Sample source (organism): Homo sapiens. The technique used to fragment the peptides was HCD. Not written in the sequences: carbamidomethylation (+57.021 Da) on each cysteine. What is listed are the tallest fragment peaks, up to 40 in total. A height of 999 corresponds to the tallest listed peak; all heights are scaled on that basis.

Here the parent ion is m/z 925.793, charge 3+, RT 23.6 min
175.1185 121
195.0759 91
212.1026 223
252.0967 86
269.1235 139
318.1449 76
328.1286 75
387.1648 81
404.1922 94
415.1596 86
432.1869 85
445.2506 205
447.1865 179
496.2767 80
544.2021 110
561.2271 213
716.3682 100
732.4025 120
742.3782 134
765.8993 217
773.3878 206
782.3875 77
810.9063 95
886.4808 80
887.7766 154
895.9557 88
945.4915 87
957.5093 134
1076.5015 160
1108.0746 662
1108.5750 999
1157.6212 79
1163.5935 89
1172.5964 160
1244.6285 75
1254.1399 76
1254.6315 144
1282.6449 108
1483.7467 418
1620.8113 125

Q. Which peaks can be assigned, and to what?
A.
175.1185,y1
445.2506,y4
716.3682,y7
773.3878,y8
886.4808,y9
957.5093,y10
1157.6212,y12
1483.7467,y16
742.3782,y16^2
1620.8113,y17
810.9063,y17^2
895.9557,y19^2
945.4915,y20^2
1108.0746,y23^2
1172.5964,y24^2
1282.6449,y26^2
887.7766,y27^3
212.1026,b2
269.1235,b3
432.1869,b4
561.2271,b5
1254.6315,y13-H2O
1163.5935,y24-H2O^2
195.0759,b2-NH3
252.0967,b3-NH3
415.1596,b4-NH3
544.2021,b5-NH3
404.1922,a4
318.1449,int PGY
447.1865,int PGYE
496.2767,int PEVVA
1108.5750,y23^2 13C

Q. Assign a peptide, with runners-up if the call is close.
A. NPGYEPEVVAVHPGGDTVAIGGVDGNVR (confident, 99%)